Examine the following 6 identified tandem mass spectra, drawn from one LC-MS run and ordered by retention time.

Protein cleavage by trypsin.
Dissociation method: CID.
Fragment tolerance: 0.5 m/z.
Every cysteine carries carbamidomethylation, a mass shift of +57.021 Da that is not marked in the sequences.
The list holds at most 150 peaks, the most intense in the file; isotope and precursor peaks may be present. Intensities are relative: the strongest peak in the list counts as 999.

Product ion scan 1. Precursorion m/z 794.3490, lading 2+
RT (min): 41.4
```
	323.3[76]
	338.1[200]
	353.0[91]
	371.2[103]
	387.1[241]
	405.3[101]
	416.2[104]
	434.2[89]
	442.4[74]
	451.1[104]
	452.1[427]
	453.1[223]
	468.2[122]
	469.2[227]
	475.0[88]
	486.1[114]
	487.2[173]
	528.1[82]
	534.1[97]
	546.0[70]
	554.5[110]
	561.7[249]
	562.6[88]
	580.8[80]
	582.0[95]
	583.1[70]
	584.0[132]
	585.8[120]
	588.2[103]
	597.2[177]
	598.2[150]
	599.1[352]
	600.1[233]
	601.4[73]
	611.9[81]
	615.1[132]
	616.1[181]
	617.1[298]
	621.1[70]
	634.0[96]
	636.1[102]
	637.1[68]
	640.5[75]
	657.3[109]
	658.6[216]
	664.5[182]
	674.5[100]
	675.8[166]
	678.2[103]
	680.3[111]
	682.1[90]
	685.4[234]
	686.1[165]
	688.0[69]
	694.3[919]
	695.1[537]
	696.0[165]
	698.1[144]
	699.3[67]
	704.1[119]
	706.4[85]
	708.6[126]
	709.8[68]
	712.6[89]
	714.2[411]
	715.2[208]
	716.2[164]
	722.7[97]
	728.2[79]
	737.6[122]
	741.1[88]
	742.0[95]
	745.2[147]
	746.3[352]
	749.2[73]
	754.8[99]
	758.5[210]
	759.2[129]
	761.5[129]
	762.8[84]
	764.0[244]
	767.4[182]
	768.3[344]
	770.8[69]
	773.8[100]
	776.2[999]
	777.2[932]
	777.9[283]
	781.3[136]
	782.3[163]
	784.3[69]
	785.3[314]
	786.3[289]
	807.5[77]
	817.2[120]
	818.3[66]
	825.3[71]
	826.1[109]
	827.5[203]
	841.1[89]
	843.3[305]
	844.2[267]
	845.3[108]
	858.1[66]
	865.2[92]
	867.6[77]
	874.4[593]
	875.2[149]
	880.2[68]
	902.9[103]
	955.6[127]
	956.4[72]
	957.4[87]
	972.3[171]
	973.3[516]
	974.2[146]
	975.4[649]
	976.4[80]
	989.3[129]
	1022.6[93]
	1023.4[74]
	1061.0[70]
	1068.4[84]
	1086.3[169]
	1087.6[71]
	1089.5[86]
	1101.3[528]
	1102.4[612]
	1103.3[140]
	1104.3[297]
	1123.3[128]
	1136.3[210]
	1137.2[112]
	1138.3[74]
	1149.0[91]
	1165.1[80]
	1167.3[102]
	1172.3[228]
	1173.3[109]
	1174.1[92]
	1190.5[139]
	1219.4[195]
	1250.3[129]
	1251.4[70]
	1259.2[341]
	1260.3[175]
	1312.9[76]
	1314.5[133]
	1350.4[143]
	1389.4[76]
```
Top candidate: SIQSAEEEDFNYR [99%]
Fragment annotation: y2 338.1, b4 416.2, y3 452.1, b5-H2O 469.2, b5 487.2, y4 599.1, b6 616.1, y10-H2O^2 621.1, y11^2 694.3, y5 714.2, y5 iso1 715.2, b7-NH3 728.2, b7 745.2, prec-H2O^2 785.3, y6-H2O 825.3, y6 843.3, b8 874.4, b8 iso1 875.2, y7 972.3, b9 989.3, y8 1101.3, b10 1136.3, b10 iso1 1137.2, y9 1172.3, y9 iso1 1173.3, b11 1250.3, b11 iso1 1251.4, y10 1259.2, y10 iso1 1260.3

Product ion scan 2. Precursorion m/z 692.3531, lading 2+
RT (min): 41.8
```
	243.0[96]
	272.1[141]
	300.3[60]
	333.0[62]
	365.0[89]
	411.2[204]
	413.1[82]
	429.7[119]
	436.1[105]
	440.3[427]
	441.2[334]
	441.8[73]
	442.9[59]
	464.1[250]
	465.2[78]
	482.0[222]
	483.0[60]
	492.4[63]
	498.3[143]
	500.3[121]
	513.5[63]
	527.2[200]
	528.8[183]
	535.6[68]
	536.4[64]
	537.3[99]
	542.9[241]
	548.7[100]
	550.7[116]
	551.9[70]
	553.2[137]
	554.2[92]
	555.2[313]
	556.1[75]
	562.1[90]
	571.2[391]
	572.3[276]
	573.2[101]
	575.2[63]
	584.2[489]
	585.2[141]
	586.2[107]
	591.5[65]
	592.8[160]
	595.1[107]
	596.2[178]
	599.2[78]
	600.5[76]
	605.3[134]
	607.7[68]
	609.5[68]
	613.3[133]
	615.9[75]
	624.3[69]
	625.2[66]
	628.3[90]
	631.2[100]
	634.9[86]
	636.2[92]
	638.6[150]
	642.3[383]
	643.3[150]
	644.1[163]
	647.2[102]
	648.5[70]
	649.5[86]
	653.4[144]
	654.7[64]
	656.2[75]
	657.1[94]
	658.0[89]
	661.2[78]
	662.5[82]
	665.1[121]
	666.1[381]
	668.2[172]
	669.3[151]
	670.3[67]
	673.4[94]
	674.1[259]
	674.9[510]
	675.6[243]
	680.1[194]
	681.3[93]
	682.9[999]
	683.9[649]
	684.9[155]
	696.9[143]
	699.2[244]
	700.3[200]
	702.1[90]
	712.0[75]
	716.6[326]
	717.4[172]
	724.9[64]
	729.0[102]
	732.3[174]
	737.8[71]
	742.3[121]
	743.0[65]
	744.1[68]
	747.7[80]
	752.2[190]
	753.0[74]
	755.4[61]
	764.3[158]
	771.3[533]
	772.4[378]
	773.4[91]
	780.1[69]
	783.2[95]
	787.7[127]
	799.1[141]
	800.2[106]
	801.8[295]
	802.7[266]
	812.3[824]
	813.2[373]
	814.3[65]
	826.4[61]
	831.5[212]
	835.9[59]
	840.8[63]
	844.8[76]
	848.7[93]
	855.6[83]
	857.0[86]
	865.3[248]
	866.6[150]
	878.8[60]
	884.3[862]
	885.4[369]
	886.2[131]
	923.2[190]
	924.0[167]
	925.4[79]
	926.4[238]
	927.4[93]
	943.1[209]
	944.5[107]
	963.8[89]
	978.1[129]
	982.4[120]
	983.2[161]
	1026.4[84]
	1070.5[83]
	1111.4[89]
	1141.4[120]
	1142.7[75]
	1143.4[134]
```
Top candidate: EIASVIESGSYTK [99%]
Fragment annotation: b2 243.0, y3 411.2, y4 498.3, b5 500.3, y5 555.2, y5 iso1 556.1, y11^2 571.2, b6 613.3, y6-H2O 624.3, y6 642.3, y6 iso1 643.3, prec-H2O^2 682.9, b7 742.3, y7 771.3, y8 884.3, y8 iso1 885.4, y10 1070.5, y11 1141.4

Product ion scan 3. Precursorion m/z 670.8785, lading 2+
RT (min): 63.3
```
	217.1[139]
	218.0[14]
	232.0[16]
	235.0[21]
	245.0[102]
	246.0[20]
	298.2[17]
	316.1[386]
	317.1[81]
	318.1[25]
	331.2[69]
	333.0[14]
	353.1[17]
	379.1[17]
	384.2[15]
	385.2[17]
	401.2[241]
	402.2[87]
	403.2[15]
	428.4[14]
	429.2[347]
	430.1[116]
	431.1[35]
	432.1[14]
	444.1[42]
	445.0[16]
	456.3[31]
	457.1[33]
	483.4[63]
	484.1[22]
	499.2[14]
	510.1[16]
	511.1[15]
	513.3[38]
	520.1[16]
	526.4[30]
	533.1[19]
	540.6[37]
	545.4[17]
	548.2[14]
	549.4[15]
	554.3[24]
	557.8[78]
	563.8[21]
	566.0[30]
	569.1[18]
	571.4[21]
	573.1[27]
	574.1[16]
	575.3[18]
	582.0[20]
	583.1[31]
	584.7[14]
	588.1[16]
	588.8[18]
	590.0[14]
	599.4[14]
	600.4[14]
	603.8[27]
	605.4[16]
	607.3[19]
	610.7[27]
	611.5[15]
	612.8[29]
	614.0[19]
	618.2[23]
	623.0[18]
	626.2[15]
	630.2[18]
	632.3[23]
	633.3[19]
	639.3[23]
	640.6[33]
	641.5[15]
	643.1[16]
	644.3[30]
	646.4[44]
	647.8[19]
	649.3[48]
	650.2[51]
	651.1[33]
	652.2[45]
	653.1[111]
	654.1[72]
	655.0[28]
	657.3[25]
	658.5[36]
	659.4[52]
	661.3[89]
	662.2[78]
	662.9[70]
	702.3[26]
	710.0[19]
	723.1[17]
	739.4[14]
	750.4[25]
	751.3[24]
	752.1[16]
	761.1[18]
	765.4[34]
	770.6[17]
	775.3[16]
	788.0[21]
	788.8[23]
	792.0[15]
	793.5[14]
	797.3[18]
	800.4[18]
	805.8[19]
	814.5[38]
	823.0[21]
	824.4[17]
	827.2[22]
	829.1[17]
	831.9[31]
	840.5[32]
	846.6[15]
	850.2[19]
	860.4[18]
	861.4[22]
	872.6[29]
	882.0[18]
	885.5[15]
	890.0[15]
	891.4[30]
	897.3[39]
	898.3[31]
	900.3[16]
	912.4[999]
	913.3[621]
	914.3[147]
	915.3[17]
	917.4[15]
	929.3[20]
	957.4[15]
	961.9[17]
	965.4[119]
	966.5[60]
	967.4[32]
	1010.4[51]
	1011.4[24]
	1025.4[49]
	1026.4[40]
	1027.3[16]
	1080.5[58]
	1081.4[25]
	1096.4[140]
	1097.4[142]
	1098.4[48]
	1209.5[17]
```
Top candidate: MIAIPLEELPSK [99%]
Fragment annotation: a2 217.1, b2 245.0, b3 316.1, y3 331.2, a4 401.2, b4 429.2, b4 iso1 430.1, y4 444.1, y4 iso1 445.0, b6 639.3, y6 702.3, b7-H2O 750.4, y8 912.4, y8 iso1 913.3, b9 1010.4, b9 iso1 1011.4, y9 1025.4, y9 iso1 1026.4, y10 1096.4

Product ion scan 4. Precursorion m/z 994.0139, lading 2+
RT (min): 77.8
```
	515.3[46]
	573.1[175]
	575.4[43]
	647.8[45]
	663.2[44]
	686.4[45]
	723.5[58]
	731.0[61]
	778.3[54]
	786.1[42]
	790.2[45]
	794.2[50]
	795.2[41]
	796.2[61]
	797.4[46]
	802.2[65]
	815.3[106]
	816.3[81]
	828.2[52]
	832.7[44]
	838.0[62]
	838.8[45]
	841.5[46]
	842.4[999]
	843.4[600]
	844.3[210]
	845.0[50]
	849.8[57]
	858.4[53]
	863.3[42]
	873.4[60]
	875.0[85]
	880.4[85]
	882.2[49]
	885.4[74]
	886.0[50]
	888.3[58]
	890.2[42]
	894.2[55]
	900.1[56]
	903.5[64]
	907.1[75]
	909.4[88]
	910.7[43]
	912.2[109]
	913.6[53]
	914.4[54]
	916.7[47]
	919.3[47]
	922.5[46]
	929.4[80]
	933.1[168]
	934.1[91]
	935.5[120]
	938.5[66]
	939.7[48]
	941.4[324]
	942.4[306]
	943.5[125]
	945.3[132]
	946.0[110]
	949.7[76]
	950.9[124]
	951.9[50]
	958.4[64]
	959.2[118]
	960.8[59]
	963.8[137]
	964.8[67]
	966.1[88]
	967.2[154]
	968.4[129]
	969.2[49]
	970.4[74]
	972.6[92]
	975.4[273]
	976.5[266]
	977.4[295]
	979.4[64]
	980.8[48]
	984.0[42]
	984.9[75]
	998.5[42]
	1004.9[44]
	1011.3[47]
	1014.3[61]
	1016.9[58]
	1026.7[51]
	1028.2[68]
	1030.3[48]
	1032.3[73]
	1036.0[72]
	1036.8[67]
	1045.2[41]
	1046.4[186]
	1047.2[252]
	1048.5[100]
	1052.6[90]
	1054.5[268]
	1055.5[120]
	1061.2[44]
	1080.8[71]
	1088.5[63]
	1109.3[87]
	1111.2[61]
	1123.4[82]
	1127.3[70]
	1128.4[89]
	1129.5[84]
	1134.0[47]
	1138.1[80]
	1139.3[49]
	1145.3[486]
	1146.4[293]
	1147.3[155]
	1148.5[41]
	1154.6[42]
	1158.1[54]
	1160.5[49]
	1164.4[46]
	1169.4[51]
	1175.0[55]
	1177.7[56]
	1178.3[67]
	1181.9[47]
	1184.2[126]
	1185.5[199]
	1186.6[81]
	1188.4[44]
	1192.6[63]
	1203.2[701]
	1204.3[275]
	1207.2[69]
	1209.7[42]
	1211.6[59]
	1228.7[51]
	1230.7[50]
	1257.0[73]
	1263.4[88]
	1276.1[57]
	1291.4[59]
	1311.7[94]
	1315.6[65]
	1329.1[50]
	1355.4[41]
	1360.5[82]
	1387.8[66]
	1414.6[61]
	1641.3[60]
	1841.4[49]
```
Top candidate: WSEQEAAMLVPGDIISIK [90%]
Fragment annotation: y5 573.1, b6 731.0, b7 802.2, y8 842.4, y8 iso1 843.4, b8 933.1, b8 iso1 934.1, y9 941.4, b9 1046.4, y10 1054.5, y10 iso1 1055.5, b10-H2O 1127.3, b10-NH3 1128.4, b10 1145.3, b10 iso1 1146.4, y11 1185.5, y11 iso1 1186.6, b13 1414.6

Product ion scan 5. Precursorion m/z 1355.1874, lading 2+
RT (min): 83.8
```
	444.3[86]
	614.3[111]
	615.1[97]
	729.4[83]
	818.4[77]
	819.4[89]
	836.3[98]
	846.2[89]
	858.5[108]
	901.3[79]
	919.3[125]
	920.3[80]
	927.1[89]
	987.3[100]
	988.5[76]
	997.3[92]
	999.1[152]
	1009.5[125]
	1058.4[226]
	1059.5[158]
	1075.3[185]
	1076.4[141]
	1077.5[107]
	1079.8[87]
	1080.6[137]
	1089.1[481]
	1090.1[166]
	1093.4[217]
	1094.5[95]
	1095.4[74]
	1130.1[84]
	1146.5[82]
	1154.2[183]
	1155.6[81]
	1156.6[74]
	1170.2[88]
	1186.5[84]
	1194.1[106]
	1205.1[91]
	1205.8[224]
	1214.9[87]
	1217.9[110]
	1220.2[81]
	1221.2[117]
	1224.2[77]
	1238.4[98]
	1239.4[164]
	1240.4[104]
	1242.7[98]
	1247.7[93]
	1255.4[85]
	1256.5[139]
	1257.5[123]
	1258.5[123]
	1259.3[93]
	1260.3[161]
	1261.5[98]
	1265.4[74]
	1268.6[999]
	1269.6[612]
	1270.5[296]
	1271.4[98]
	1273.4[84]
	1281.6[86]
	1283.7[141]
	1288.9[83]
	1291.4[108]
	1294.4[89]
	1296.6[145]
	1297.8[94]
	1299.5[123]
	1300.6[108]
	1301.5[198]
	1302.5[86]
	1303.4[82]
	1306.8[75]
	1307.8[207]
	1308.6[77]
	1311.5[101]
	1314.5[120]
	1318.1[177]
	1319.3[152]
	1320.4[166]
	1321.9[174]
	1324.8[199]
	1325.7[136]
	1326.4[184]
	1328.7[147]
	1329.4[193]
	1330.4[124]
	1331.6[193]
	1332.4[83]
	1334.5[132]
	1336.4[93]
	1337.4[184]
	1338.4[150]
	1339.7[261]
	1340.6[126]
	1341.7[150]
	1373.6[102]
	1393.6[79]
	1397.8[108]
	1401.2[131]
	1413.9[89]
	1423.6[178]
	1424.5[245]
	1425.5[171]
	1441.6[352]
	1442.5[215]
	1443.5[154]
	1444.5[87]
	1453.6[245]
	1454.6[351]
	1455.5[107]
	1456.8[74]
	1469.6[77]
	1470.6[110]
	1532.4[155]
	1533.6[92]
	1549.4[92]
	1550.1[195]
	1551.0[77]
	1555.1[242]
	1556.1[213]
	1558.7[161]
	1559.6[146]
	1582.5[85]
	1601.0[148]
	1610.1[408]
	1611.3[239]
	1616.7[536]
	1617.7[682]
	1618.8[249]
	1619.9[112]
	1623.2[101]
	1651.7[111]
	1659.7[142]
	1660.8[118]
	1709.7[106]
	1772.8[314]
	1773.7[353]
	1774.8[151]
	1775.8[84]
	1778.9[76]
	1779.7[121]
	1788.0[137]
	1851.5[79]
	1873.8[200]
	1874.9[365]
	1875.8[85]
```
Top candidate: LGFGCMGLTGVYNAPIAEEDGIAIIK [90%]
Fragment annotation: y6 614.3, y7 729.4, b8-H2O 818.4, b8 836.3, y8 or y16^2 858.5, b9-H2O 919.3, b9-H2O iso1 920.3, y9 987.3, y10 1058.4, y10 iso1 1059.5, b11-H2O 1075.3, b11-H2O iso1 1076.4, b11 1093.4, b11 iso1 1094.5, b12-H2O 1238.4, b12 1256.5, b12 iso1 1257.5, y12 1268.6, y12 iso1 1269.6, y13 1339.7, y13 iso1 1340.6, b14-NH3 1424.5, b14-NH3 iso1 1425.5, b14 1441.6, b14 iso1 1442.5, y14 1453.6, y15 1616.7, b16 1651.7, y17 1772.8, y17 iso1 1773.7, y18 1873.8

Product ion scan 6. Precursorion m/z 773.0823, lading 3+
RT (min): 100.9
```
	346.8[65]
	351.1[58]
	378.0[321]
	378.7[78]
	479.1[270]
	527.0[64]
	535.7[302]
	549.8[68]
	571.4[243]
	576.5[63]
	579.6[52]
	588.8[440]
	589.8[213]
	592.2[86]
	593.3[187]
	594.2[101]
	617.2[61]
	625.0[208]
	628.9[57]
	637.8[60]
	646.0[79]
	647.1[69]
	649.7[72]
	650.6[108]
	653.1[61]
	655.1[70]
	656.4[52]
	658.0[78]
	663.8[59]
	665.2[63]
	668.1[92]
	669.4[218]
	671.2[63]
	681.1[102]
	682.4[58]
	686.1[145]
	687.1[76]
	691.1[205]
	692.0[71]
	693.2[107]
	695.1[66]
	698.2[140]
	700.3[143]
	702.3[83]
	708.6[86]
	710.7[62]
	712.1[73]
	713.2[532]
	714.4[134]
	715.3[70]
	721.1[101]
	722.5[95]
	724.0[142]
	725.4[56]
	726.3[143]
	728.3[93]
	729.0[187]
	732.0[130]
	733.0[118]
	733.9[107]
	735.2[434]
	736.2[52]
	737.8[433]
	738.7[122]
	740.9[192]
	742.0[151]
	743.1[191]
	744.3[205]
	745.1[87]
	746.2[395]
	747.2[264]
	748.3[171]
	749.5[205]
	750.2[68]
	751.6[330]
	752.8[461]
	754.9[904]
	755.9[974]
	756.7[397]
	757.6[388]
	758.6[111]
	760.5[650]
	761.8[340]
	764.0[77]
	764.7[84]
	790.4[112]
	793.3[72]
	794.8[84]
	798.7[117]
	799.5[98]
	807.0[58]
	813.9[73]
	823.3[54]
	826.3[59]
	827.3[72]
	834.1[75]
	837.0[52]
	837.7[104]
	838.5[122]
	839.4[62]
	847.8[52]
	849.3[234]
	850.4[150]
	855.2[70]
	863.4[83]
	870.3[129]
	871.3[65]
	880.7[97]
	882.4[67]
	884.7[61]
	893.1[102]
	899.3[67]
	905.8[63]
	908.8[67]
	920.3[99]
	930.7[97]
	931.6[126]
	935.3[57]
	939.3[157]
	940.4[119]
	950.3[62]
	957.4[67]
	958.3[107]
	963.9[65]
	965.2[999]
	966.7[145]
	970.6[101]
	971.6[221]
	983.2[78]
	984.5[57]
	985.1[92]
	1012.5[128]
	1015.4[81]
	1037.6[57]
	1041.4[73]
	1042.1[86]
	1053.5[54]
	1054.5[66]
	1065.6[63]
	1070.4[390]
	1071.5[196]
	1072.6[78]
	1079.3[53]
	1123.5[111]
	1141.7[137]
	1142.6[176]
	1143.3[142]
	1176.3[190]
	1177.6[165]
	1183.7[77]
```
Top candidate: MTIINAISLLAPVMGAEITCAK [90%]
Fragment annotation: y3 378.0, y4 479.1, b11^2 571.4, y11^2 588.8, y5 592.2, b13^2 669.4, y13^2 681.1, y6 721.1, b14^2 735.2, y14^2 737.8, y16^2 837.7, y8 849.3, y8 iso1 850.4, b17^2 863.4, b9 957.4, b19^2 970.6, b10 1070.4, b10 iso1 1071.5, y10 1079.3